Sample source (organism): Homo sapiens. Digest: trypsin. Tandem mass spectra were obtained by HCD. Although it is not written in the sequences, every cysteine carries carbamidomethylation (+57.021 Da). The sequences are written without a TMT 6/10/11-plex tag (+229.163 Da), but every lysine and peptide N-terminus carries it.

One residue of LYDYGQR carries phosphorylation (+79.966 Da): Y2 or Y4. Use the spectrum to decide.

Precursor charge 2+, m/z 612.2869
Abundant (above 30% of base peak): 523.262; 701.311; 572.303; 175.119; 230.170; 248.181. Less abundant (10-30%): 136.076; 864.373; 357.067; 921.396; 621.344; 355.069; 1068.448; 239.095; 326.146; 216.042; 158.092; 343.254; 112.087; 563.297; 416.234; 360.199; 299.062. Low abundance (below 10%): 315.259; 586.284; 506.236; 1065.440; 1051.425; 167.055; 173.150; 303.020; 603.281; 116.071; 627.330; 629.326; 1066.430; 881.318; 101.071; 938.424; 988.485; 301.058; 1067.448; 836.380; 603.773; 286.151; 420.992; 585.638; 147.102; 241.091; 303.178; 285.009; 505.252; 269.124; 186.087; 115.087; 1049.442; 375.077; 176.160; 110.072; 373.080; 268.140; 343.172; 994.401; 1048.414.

So it is Y2: LY(ph)DYGQR. Localization to Y2 is in line with y4 at 523.262, b2 at 586.284 and b3 at 701.311; localization to Y4 is not.

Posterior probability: 99%
Peaks accounted for:
175.119 y1 +R
303.178 y2 +Q
360.199 y3 +G
523.262 y4 +Y
881.318 y6 +Y(ph)D
343.254 b1 +L
586.284 b2 +Y(ph)
701.311 b3 +D
864.373 b4 +Y
921.396 b5 +G
158.092 y1-NH3
286.151 y2-NH3
343.172 y3-NH3
505.252 y4-H2O
506.236 y4-NH3
315.259 a1
836.380 a4
563.297 precursor-H3PO4++
603.281 precursor-H2O++
603.773 precursor-NH3++
186.087 GQ internal
101.071 immonium Q
112.087 immonium R-NH3
136.076 immonium Y
216.042 immonium Y(ph)
230.170 intact tag